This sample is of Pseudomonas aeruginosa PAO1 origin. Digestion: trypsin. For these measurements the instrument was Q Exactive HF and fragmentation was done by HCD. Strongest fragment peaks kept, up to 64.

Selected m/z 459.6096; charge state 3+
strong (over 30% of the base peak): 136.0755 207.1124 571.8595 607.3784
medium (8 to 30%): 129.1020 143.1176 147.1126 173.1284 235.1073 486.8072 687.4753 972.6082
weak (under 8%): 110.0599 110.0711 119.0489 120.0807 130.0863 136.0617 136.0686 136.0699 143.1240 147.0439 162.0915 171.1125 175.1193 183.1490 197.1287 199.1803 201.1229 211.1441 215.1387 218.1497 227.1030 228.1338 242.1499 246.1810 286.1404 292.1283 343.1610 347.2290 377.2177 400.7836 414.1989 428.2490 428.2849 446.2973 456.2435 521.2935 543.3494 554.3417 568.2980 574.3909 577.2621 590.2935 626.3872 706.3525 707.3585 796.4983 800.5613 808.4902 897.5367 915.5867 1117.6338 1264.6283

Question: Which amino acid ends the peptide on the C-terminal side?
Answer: The residue is lysine (K).

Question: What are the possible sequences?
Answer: YAGIGDIIKVTVK
Reliability: near certain

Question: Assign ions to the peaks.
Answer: 129.1020: y1-H2O, 130.0863: y1-NH3, 136.0755: imm. Y, 143.1176: int GI-CO, 147.1126: y1, 171.1125: int GI, 173.1284: int VT-CO, 201.1229: int VT, 207.1124: a2, 215.1387: y4-NH3^2+, 228.1338: int GIG, 235.1073: b2, 242.1499: int AGI, 246.1810: y2, 286.1404: int IGD, 292.1283: b3, 343.1610: int GIGD, 347.2290: y3, 400.7836: y7^2+, 428.2849: y4-H2O, 446.2973: y4, 486.8072: y9^2+, 543.3494: y10^2+, 571.8595: y11^2+, 574.3909: y5, 577.2621: b6, 607.3784: y12^2+, 687.4753: y6, 800.5613: y7, 915.5867: y8, 972.6082: y9

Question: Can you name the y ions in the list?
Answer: y1, y2, y3, y4, y5, y6, y7, y8, y9, y10, y11 and y12.

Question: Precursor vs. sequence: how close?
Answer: Against the calculated m/z of 459.6098, the error is -0.4 ppm.

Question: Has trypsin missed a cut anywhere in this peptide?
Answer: The enzyme failed to cut after K9, giving a count of 1.